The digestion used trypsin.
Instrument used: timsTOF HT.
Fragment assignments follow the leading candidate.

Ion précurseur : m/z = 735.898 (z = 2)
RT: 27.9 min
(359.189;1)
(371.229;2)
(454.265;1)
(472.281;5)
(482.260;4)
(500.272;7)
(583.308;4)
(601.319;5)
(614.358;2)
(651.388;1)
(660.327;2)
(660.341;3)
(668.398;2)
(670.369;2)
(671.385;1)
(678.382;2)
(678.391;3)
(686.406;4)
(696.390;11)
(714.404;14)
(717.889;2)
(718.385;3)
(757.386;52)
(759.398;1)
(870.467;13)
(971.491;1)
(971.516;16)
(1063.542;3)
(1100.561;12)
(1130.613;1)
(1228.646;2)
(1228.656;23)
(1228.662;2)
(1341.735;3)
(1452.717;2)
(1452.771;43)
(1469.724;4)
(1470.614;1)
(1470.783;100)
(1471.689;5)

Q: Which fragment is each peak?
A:
* 371.229 = b3
* 482.260 = b4-H2O
* 500.272 = b4
* 583.308 = b5-H2O
* 601.319 = b5
* 660.327 = y6
* 686.406 = a6
* 696.390 = b6-H2O
* 714.404 = b6
* 757.386 = y7
* 870.467 = y8
* 971.516 = y9
* 1100.561 = y10
* 1228.656 = y11
* 1341.735 = y12
* 1470.783 = prec

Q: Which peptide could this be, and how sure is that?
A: EIKETLPGAQ[+0.9840]VER
Confidence: 0.90